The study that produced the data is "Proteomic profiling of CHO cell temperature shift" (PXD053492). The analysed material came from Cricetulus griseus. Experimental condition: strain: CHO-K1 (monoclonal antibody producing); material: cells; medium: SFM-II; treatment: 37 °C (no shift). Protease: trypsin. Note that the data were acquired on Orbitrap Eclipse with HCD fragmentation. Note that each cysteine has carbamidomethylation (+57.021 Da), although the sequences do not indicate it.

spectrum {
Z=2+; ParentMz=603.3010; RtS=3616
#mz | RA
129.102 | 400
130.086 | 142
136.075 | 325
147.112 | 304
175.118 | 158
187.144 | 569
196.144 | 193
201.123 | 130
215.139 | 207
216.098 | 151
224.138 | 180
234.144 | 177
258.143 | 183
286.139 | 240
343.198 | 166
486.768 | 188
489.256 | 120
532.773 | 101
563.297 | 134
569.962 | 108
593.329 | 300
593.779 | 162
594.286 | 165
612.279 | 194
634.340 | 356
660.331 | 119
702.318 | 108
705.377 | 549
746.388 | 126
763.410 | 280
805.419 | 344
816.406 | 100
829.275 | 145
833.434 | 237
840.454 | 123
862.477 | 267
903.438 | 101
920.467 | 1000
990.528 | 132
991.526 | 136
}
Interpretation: DGISQAASEISK
Estimated confidence: almost certain, 99%
Lower-ranked matches: none
Modifications: none
Calculated mass: 1204.5935 Da
Fragment ions: 147.112 = y1 | 234.144 = y2 | 563.297 = y5 | 634.340 = y6 | 705.377 = y7 | 833.434 = y8 | 920.467 = y9 | 286.139 = b3 | 129.102 = y1-18 | 130.086 = y1-17 | 816.406 = y8-17 | 903.438 = y9-17 | 258.143 = a3
Apparently also in the isolation window: TLQVQAAQFAK (2+), giving 215.139 = b2 | 343.198 = b3 | 763.410 = y7 | 840.454 = b8 | 862.477 = y8 | 990.528 = y9